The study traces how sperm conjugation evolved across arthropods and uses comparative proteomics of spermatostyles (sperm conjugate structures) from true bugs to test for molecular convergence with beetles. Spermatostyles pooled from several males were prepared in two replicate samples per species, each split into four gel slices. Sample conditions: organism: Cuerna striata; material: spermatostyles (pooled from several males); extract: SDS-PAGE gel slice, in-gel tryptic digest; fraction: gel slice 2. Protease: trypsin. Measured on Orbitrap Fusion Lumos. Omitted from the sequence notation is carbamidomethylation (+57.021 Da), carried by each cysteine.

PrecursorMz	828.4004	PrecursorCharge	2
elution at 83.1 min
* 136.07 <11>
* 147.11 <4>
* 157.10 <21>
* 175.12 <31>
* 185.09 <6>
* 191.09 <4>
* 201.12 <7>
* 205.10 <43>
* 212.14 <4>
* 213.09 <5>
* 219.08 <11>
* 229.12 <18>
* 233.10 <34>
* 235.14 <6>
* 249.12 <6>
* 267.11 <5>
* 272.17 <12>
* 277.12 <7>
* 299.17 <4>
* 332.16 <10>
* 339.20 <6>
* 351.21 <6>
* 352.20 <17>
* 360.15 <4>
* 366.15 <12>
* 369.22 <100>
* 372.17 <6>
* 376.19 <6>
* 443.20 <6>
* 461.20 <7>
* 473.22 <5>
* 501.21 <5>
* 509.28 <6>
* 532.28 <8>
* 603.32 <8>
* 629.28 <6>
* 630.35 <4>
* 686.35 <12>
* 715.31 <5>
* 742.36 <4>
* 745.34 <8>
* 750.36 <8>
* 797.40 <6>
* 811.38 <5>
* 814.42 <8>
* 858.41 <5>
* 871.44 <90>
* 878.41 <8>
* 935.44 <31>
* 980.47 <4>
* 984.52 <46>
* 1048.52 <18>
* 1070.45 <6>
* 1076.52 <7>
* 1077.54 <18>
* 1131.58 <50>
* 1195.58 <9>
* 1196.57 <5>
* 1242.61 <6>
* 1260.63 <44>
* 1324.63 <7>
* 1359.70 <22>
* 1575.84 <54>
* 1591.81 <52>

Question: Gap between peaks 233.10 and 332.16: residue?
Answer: Peak-to-peak difference 99.06; matches valine (V), residue mass 99.07.

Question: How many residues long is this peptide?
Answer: A total of 14 residues.

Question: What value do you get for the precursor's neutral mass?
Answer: 1654.786 Da, where the mass equals 2 times (m/z − 1.00728).

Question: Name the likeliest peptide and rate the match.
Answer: TMVEFLGQM[Oxidation]AYPPR
Posterior probability: 0.99

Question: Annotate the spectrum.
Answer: 175.12 = y1, 272.17 = y2, 369.22 = y3, 532.28 = y4, 603.32 = y5, 750.36 = y6, 878.41 = y7, 935.44 = y8, 1048.52 = y9, 1195.58 = y10, 1324.63 = y11, 233.10 = b2, 332.16 = b3, 461.20 = b4, 351.21 = y3-H2O, 352.20 = y3-NH3, 814.42 = y7-CH4SO, 871.44 = y8-CH4SO, 984.52 = y9-CH4SO, 1131.58 = y10-CH4SO, 1260.63 = y11-CH4SO, 1359.70 = y12-CH4SO, 443.20 = b4-H2O, 205.10 = a2, 299.17 = internal LGQ, 376.19 = internal VEF

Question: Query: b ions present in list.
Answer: b2, b3 and b4.

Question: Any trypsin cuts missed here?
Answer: None present.

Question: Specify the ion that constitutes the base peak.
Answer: mz=369.22; ion=y3; description=the last 3 residues (PPR), charge 1+

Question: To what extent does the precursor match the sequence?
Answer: +0.9 ppm, based on a calculated m/z of 828.3996.